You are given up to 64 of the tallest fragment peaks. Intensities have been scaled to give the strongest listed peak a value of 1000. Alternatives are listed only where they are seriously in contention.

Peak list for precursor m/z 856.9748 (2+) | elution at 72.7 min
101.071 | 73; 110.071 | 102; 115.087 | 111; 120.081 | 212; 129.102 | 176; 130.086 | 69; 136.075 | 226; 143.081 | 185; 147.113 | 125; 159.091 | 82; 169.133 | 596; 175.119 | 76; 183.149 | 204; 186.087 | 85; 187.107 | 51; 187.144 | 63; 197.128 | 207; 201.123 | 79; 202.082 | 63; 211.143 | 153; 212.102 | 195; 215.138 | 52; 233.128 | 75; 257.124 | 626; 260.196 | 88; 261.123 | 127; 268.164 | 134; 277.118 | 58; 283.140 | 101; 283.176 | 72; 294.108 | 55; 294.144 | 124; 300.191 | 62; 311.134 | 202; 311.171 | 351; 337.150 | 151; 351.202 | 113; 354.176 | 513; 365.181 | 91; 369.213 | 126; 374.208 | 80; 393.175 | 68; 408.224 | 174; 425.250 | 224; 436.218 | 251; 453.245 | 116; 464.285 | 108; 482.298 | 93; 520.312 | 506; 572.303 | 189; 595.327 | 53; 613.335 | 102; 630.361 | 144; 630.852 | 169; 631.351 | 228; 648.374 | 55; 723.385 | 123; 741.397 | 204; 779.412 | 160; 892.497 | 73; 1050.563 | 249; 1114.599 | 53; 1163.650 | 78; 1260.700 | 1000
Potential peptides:
1. AANPVPLGTIMQPYLK (prob. 99%)
PTMs: none
Explained intensity: 79%
Bond coverage: 12 of 15
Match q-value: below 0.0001
Protein: Kinesin-like protein (pav, Q9VZF5)
Neutral mass: 1711.935 Da
Stretches of unproven order: G8-T9, P13-Y14
Peaks accounted for: y1 = 147.113 | y2 = 260.196 | y4 = 520.312 | y5 = 648.374 | y6 = 779.412 | y7 = 892.497 | y9 = 1050.563 | y10 = 1163.650 | y11 = 1260.700 | y11^2+ = 630.852 | b2 = 143.081 | b3 = 257.124 | b4 = 354.176 | b5 = 453.245 | y1-18 = 129.102 | y1-17 = 130.086 | b4-17 = 337.150 | b5-17 = 436.218 | a2 = 115.087 | a5 = 425.250 | int(PV-28) = 169.133 | int(PL-28) = 183.149 | int(AN) = 186.087 | int(TI-28) = 187.144 | int(PV) = 197.128 | int(PL) = 211.143 | int(NP) = 212.102 | int(TI) = 215.138 | int(PY-28) = 233.128 | int(PY) = 261.123 | int(PLG) = 268.164 | int(ANP) = 283.140 | int(NPV) = 311.171 | int(PLGT) = 369.213 | int(PYL) = 374.208 | int(NPVP) = 408.224 | int(PVPLG) = 464.285 | int(PLGTI) = 482.298 | int(PLGTIM) = 613.335 | immonium Q = 101.071 | immonium Y = 136.075 | y11^2+ M+1 = 631.351

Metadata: The biological material was derived from Drosophila melanogaster. Enzymatic digestion was performed using trypsin. The peptide ions were fragmented by HCD; the mass spectrometer was Q Exactive.